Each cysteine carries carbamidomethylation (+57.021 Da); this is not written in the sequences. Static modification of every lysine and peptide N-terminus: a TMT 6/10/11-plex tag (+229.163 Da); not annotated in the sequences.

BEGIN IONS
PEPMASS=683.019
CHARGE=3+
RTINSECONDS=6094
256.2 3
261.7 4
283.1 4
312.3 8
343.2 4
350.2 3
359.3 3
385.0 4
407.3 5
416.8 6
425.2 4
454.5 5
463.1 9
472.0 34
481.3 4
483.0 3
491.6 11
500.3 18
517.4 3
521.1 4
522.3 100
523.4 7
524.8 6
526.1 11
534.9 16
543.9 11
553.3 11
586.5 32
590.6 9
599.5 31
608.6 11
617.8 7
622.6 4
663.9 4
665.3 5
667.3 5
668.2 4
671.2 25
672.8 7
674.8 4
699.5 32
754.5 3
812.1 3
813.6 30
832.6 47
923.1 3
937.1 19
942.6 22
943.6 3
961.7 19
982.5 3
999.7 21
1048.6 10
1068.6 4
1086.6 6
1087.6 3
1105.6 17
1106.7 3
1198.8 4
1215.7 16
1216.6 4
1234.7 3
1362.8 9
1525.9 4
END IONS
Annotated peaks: 312.3 y2 | 359.3 b1 | 425.2 y3 | 454.5 b2-H2O | 472.0 b6 2+ | 481.3 y7 2+ | 491.6 b7-H2O 2+ | 500.3 b7 2+ | 522.3 y4 | 523.4 y4 isotope | 524.8 y8 2+ | 526.1 y13 3+ | 534.9 b8-H2O 2+ | 543.9 b8 2+ | 553.3 y9 2+ | 586.5 b3 | 599.5 b9-H2O 2+ | 608.6 b9 2+ | 617.8 y10 2+ | 674.8 y11 2+ | 699.5 b4 | 754.5 b11-H2O 2+ | 812.1 b12 2+ | 813.6 b5 | 832.6 y6 | 937.1 b14 2+ | 942.6 b6 | 961.7 y7 | 999.7 b7 | 1048.6 y8 | 1068.6 b8-H2O | 1086.6 b8 | 1087.6 b8 isotope | 1105.6 y9 | 1106.7 y9 isotope | 1215.7 b9 | 1216.6 b9 isotope | 1234.7 y10 | 1362.8 b10 | 1525.9 b11
Candidate sequences:
1) EINLNEGSEFYPIHR [0.99]
Mods: only the fixed ones
Elemental formula: C89[13C]4H140N23[15N]O28
Matched intensity: 83%
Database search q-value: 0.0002
Organism: Paratrimastix pyriformis
Neutral mass: 2046.035 Da
Stretches of unproven order: none

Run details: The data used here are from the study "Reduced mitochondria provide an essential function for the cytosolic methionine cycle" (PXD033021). The sample derives from Paratrimastix pyriformis. Experimental condition: material: cells; tmt channels: differential centrifugation subcellular fractions (LOPIT). enzyme=trypsin. The instrument was Orbitrap Fusion, and the fragmentation method was CID. Expect fragment mass errors of up to 0.5 m/z.